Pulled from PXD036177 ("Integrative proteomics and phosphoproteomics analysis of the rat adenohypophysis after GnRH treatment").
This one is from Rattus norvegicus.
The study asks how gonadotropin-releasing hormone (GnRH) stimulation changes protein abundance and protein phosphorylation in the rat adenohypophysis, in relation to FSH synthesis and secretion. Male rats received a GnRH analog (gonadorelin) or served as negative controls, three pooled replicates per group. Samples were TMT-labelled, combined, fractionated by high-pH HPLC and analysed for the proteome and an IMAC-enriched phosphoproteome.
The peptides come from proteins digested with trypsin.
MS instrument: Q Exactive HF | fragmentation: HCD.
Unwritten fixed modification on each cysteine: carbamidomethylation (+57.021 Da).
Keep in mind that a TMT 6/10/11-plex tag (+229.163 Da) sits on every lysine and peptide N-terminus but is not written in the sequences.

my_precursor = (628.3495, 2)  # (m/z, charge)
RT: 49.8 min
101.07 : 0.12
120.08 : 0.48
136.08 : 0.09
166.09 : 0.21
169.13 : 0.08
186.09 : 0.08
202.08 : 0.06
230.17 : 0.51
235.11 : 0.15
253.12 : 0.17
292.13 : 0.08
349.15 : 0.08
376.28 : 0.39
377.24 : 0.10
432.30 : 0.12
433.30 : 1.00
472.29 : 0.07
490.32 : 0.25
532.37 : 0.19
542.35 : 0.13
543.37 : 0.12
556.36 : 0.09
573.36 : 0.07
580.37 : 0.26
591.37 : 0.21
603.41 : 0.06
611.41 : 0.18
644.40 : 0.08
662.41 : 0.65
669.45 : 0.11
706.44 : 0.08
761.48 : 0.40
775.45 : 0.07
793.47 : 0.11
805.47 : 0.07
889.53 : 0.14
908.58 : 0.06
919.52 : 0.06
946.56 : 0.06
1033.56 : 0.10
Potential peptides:
* FLTAVQGGSF, probability 0.99
Modified residues: only the fixed ones; Theoretical neutral mass: 1254.6811 Da; Mass error: +2.6 ppm; Termini: one end was not made by the enzyme; Order not fixed by the main ion series: none
Identified fragments: 101.07 immonium Q, 120.08 immonium F, 166.09 y1, 186.09 QG internal, 202.08 GGS internal, 230.17 intact tag, 235.11 y2-H2O, 253.12 y2, 292.13 y3-H2O, 349.15 y4-H2O, 377.24 b1, 490.32 b2, 573.36 b3-H2O, 591.37 b3, 644.40 b4-H2O, 662.41 b4, 761.48 b5, 889.53 b6, 946.56 b7